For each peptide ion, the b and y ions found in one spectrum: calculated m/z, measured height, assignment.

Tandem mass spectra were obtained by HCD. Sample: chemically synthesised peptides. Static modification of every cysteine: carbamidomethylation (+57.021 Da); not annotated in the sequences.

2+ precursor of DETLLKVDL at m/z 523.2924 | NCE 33
914.483 1400 b8
801.508 3200 y7
799.456 900 b7
700.460 2300 y6
587.376 8398 y5
572.293 500 b5
474.292 6298 y4
459.209 1000 b4
457.745 300 b8 2+
346.197 600 y3
346.124 3701 b3
247.129 2500 y2
245.077 9999 b2
132.102 4699 y1

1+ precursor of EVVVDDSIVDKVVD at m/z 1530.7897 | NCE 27
1397.752 6498 b13
1298.684 9999 b12
1199.615 1700 b11
1104.542 700 y10
1071.520 1500 b10
989.515 1100 y9
956.494 1400 b9
874.488 1500 y8
857.425 1899 b8
744.341 1100 b7
674.372 1300 y6
575.304 600 y5
460.277 1300 y4

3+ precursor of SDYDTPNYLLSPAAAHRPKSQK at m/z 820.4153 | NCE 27
1390.791 500 y13
1277.707 800 y12
1190.675 1100 y11
1129.090 400 y20 2+
1047.558 1500 y19 2+
990.045 1800 y18 2+
951.548 200 y8
939.521 9999 y17 2+
890.995 700 y16 2+
833.973 800 y15 2+
752.441 1500 y14 2+
695.899 1200 y13 2+
639.357 1400 y12 2+
595.841 900 y11 2+
587.351 400 y5
582.204 1100 b5
481.157 600 b4
366.130 300 b3
203.066 600 b2
147.113 300 y1

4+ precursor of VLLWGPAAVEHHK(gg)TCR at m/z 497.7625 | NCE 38
1322.638 1000 y10
1251.601 900 y9
1180.564 2300 y8
1081.496 4399 y7
952.453 5097 y6
831.900 1500 y13 2+
815.394 8900 y5
738.860 9999 y12 2+
710.349 5097 y11 2+
678.335 5497 y4
661.823 5097 y10 2+
626.304 6801 y9 2+
590.786 3401 y8 2+
569.345 1000 b5
541.251 1899 y7 2+
476.730 4299 y6 2+
473.902 1700 y11 3+
436.197 2500 y3
408.201 3000 y5 2+
335.150 1000 y2
326.244 400 b3
213.160 5297 b2
175.119 1700 y1

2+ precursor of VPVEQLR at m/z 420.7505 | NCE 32
741.425 5200 y6
644.373 9198 y5
545.304 8998 y4
416.262 1700 y3
371.216 9999 y6 2+
288.203 400 y2
197.128 2600 b2
175.119 1100 y1